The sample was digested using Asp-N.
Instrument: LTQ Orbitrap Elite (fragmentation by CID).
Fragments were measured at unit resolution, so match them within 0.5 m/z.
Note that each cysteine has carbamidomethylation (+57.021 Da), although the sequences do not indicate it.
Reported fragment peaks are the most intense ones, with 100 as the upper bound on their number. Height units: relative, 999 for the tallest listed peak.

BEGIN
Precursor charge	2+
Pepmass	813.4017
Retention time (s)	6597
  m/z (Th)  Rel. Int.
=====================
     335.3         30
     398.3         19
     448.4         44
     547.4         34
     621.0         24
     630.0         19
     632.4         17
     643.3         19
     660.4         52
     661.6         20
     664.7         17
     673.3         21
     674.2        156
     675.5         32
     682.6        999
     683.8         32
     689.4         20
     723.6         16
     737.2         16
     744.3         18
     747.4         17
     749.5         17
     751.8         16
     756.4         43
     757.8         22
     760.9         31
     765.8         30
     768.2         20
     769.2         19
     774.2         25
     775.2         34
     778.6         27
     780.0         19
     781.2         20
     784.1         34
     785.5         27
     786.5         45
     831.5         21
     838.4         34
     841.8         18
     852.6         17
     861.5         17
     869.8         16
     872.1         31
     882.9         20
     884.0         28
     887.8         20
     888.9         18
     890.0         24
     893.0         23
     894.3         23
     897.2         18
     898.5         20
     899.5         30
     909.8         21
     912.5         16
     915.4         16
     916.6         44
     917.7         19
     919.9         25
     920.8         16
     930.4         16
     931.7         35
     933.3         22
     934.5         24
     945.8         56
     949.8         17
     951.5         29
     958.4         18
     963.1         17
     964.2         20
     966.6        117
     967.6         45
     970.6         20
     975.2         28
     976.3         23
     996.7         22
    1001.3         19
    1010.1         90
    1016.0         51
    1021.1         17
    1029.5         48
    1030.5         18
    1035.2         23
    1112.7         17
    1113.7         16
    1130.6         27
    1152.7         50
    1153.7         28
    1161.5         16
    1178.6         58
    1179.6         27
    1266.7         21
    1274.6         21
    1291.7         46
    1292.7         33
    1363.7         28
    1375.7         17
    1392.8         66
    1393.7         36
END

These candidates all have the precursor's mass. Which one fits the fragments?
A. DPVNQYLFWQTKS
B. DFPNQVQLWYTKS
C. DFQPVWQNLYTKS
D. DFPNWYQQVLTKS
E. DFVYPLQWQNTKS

D, which is DFPNWYQQVLTKS.

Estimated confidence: almost certain
Peak labels: 335.3 is y3, 448.4 is y4, 547.4 is y5, 660.4 is b5, 661.6 is b5 M+1, 675.5 is y6, 682.6 is y11^2, 785.5 is y7-H2O, 786.5 is y7-NH3, 934.5 is b7-NH3, 951.5 is b7, 966.6 is y8, 967.6 is y8 M+1, 1152.7 is y9, 1153.7 is y9 M+1, 1178.6 is b9, 1179.6 is b9 M+1, 1266.7 is y10, 1274.6 is b10-NH3, 1291.7 is b10, 1292.7 is b10 M+1, 1363.7 is y11, 1392.8 is b11, 1393.7 is b11 M+1